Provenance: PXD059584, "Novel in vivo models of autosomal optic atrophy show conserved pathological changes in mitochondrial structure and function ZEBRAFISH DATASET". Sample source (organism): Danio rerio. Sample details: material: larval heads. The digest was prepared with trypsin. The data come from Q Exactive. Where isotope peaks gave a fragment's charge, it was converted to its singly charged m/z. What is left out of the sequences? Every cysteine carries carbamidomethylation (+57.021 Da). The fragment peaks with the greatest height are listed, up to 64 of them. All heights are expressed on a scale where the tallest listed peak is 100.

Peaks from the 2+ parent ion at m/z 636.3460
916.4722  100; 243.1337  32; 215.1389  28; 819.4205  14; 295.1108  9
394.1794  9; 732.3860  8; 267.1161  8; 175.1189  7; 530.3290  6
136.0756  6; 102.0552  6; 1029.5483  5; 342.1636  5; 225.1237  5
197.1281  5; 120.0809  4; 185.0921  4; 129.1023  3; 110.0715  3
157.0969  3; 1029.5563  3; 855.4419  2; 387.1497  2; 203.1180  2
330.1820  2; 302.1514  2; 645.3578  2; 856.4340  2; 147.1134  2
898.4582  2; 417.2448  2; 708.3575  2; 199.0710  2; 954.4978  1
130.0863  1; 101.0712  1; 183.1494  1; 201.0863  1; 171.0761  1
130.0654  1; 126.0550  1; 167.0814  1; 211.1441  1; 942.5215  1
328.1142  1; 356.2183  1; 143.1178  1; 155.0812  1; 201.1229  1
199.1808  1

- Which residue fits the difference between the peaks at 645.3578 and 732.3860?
  For a gap of 87.0282, the match is serine (S), with residue mass 87.0320.

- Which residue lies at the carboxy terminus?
  R = arginine.

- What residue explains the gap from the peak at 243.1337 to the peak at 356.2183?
  Measured gap 113.0846 versus residue mass 113.0841: a match to leucine or isoleucine (L/I).

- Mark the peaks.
  175.1189,y1 +R
417.2448,y3 +IE
530.3290,y4 +I
645.3578,y5 +D
732.3860,y6 +S
819.4205,y7 +S
916.4722,y8 +P
1029.5563,y9 +L
243.1337,b2 +EL
356.2183,b3 +L
855.4419,b8
898.4582,y8-H2O
225.1237,b2-H2O
102.0552,a1
215.1389,a2
157.0969,internal PS-CO
167.0814,internal PS-H2O
183.1494,internal LP-CO
185.0921,internal PS
211.1441,internal LP
387.1497,internal PSSD

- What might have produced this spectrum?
  ELLPSSDIIER
Match confidence: almost certain, 99%

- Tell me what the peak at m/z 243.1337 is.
  Ion b2 is the peak at m/z 243.1337: the first 2 residues (EL), charge 1+.

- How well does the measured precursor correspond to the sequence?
  Using the theoretical m/z of 636.3457, one obtains an error of +0.4 ppm.